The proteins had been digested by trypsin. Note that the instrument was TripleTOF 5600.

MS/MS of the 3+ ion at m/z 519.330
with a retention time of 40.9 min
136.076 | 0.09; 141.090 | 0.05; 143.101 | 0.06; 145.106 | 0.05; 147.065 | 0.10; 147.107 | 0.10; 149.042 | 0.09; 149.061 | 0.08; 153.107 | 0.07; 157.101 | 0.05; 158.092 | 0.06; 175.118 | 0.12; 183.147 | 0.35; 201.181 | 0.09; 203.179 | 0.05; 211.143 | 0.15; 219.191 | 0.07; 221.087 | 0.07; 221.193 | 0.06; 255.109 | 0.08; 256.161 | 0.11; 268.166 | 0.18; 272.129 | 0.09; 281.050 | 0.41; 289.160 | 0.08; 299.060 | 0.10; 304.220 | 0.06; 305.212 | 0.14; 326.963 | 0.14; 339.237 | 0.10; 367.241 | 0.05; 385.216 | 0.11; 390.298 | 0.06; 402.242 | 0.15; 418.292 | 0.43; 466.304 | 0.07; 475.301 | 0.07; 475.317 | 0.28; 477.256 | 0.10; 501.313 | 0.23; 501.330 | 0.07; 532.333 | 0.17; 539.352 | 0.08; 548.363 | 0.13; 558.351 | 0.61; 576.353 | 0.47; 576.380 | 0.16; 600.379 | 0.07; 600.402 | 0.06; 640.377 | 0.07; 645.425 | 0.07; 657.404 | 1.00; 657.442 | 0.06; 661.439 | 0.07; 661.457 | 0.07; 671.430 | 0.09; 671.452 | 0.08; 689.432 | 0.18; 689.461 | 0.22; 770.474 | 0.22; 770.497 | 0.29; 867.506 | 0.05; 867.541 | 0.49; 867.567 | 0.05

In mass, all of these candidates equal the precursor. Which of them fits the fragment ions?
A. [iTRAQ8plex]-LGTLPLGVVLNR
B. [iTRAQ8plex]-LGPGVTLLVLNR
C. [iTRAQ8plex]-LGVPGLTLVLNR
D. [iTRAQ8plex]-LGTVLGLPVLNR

A: [iTRAQ8plex]-LGTLPLGVVLNR. Count of matched b and y ions: 11 for A, 6 for B, 7 for C and 6 for D.

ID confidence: very strong
Annotation: 175.118 (y1) | 289.160 (y2) | 402.242 (y3) | 501.313 (y4) | 600.379 (y5) | 657.404 (y6) | 770.497 (y7) | 867.541 (y8) | 418.292 (b1) | 475.317 (b2) | 689.461 (b4) | 158.092 (y1-NH3) | 385.216 (y3-NH3) | 640.377 (y6-NH3) | 532.333 (y10-H2O++) | 558.351 (b3-H2O) | 671.430 (b4-H2O) | 390.298 (a1) | 548.363 (a3) | 661.457 (a4) | 183.147 (internal LP-CO) | 211.143 (internal LP) | 268.166 (internal PLG) | 466.304 (internal PLGVV) | 305.212 (cleaved tag)